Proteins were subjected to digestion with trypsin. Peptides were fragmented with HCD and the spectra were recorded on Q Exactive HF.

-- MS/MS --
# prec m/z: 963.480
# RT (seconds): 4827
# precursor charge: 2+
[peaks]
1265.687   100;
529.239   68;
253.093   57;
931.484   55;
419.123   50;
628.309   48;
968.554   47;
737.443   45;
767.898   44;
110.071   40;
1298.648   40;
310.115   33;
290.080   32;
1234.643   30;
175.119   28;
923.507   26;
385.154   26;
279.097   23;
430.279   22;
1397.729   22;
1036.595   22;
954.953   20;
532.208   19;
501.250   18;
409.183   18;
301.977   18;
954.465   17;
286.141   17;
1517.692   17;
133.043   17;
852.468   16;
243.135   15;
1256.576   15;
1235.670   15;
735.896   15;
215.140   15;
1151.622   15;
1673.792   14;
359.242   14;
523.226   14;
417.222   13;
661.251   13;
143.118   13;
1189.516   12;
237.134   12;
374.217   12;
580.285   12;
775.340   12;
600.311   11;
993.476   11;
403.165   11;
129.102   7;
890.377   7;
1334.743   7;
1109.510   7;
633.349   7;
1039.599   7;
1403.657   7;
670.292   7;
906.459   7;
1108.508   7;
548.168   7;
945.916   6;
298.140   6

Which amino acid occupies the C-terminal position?
Arginine (R).

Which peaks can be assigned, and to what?
110.071 imm. H | 175.119 y(1) | 279.097 b(2) | 359.242 y(3) | 430.279 y(4) | 501.250 a(4) | 529.239 b(4) | 600.311 a(5) | 628.309 b(5) | 735.896 y(14)-CH4SO++ | 737.443 y(7) | 767.898 y(14)++ | 775.340 b(6) | 852.468 y(8) | 890.377 b(7) | 923.507 y(9) | 931.484 precursor-CH4SO++ | 954.465 precursor-H2O++ | 954.953 precursor-NH3++ | 1036.595 y(10) | 1151.622 y(11) | 1189.516 b(10) | 1298.648 y(12) | 1397.729 y(13)

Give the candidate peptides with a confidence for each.
DYIHVM[+15.9949]DLADGHIAALR
Conf.: 99%
Looks chimeric with: DHGVNFFDNAEVYANGR [z=2] - 253.093 b(2) | 310.115 b(3) | 409.183 b(4) | 417.222 y(4) | 523.226 b(5) | 580.285 y(5) | 670.292 b(6) | 993.476 y(9) | 1108.508 y(10)